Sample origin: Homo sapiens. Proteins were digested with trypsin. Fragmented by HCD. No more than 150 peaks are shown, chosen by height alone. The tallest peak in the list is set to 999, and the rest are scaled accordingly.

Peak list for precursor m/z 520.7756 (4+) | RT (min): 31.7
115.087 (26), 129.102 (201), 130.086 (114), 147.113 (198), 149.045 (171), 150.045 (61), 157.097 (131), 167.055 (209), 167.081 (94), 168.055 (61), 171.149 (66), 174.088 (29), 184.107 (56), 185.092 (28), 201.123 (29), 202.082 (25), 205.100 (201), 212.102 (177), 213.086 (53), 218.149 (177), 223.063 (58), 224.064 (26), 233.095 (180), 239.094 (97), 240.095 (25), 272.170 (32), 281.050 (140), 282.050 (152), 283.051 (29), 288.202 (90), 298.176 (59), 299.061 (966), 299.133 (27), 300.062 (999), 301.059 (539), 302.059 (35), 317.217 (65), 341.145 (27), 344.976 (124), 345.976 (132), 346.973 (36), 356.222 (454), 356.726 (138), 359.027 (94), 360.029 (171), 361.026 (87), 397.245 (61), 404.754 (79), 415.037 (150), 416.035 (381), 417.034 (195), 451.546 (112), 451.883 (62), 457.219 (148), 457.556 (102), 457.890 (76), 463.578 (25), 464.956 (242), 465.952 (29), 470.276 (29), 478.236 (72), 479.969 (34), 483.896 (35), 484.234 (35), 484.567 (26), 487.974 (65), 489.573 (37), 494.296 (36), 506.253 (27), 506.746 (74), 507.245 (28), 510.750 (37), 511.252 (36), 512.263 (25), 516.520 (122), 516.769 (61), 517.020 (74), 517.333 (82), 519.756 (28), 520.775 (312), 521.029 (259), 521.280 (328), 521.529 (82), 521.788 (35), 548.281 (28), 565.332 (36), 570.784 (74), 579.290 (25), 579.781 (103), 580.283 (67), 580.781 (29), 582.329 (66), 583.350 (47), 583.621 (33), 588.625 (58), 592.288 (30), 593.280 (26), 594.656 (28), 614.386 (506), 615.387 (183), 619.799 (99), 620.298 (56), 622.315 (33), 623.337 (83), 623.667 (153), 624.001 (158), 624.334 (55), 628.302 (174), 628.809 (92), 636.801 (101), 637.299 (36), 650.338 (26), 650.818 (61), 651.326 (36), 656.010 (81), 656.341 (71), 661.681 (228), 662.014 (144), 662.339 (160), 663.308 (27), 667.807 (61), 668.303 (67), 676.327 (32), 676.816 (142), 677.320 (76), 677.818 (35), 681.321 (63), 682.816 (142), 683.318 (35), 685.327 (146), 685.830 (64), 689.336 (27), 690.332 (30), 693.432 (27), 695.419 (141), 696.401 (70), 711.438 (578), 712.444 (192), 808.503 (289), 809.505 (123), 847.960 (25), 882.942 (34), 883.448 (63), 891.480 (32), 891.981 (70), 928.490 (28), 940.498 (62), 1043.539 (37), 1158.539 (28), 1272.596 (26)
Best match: PNSSFRPPQ(deam)KDNPPSLVAK, fair, 80%; or PN(deam)SSFRPPQKDNPPSLVAK, speculative, 20%
Same sequence; the site is what is uncertain.
Protein: Serine/threonine-protein kinase PAK 6 (PAK6, Q9NQU5)
Position in protein: 287-305
Organism: Homo sapiens
Measured neutral mass: 2079.073 Da
Assigned peaks (first sequence): {"147.113": "y1", "218.149": "y2", "317.217": "y3", "517.333": "y5", "614.386": "y6", "711.438": "y7", "356.222": "y7 2+", "940.498": "y9", "847.960": "y15 2+", "891.480": "y16 2+", "594.656": "y16 3+", "623.667": "y17 3+", "661.681": "y18 3+", "212.102": "b2", "299.133": "b3", "689.336": "b6", "883.448": "b8", "506.746": "b9 2+", "628.302": "b11 2+", "685.327": "b12 2+", "457.219": "b12 3+", "489.573": "b13 3+", "588.625": "b16 3+", "129.102": "y1-H2O", "130.086": "y1-NH3", "201.123": "y2-NH3", "693.432": "y7-H2O", "619.799": "b11-NH3 2+", "676.327": "b12-H2O 2+", "676.816": "b12-NH3 2+", "184.107": "a2", "516.520": "precursor-NH3 4+", "520.775": "precursor 4+", "298.176": "int(PSL)", "397.245": "int(PSLV)", "478.236": "int(SSFR)", "494.296": "int(PPSLV)", "565.332": "int(PPSLVA)", "681.321": "int(PPQ(deam)KDN)", "356.726": "y7 2+ M+1", "457.556": "b12 3+ M+1", "457.890": "b12 3+ M+2", "507.245": "b9 2+ M+1", "516.769": "precursor-NH3 4+ M+1", "517.020": "precursor-NH3 4+ M+2", "521.029": "precursor 4+ M+1", "521.280": "precursor 4+ M+2", "521.529": "precursor 4+ M+3", "615.387": "y6 M+1", "620.298": "b11-NH3 2+ M+1", "624.001": "y17 3+ M+1", "624.334": "y17 3+ M+2", "628.809": "b11 2+ M+1", "662.014": "y18 3+ M+1", "677.320": "b12-NH3 2+ M+1", "677.818": "b12-NH3 2+ M+2", "685.830": "b12 2+ M+1", "712.444": "y7 M+1"}